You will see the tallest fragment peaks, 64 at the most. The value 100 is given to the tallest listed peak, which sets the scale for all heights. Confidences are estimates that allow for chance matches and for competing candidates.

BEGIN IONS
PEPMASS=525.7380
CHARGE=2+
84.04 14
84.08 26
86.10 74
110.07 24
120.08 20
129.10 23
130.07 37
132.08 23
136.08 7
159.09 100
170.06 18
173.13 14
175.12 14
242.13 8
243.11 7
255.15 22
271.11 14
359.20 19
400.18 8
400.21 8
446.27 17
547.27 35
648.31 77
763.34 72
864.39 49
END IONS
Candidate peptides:
* WTDTGMSPR (0.99)
Elemental formula: C44H67N13O15S
Theoretical neutral mass: 1049.4600 Da
Precursor error: +1.3 ppm
Intensity explained: 53%
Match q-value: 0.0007
Organism: Rattus norvegicus
Residues the ladder does not order: G5-M6, S7-P8
Explained peaks:
Imm-W 159.09
y1 175.12
y2-17 255.15
y3 359.20
y5 547.27
y6 648.31
y7 763.34
y8 864.39

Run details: Source organism: Rattus norvegicus. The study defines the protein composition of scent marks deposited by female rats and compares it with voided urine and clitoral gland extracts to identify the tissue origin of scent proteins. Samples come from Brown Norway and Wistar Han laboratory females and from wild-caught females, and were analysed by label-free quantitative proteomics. The digestion used trypsin.